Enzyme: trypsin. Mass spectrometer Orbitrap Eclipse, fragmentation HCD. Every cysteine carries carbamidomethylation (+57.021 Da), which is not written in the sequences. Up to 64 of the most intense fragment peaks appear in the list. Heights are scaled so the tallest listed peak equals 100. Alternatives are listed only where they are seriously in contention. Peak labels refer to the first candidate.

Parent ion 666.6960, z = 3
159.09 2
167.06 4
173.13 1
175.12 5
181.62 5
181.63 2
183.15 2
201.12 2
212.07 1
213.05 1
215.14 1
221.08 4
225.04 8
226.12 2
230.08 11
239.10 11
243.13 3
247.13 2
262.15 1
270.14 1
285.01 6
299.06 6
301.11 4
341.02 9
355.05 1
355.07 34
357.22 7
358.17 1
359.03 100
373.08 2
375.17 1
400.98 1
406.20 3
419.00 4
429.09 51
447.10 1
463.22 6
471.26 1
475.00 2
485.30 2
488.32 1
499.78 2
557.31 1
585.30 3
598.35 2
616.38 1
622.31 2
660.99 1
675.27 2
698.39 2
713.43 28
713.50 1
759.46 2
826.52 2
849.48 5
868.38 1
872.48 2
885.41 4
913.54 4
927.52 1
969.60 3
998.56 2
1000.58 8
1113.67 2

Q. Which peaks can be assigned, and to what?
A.
  175.12 y_1
  212.07 b_2-H2O
  213.05 b_2-NH3
  226.12 int. APG
  230.08 b_2
  262.15 y_2
  301.11 b_3
  357.22 y_6++
  375.17 int. PGYG
  488.32 y_4
  585.30 int. PGYGPI
  616.38 y_5
  675.27 b_7
  713.43 y_6
  826.52 y_7
  849.48 y_16++
  868.38 b_9-NH3
  885.41 b_9
  913.54 y_8
  1000.58 y_9
  1113.67 y_10

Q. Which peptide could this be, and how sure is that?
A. DNAPGYGPIISSLPQLLSR (99%)

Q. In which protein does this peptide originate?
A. Cleavage and polyadenylation specificity factor subunit 5 (Nudt21, A0A061IC83), residues 203 to 221.

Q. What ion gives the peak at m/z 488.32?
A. That peak, m/z 488.32, is y_4: the last 4 residues (LLSR), charge 1+.

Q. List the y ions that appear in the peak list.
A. y1, y2, y4, y5, y6, y7, y8, y9, y10 and y16.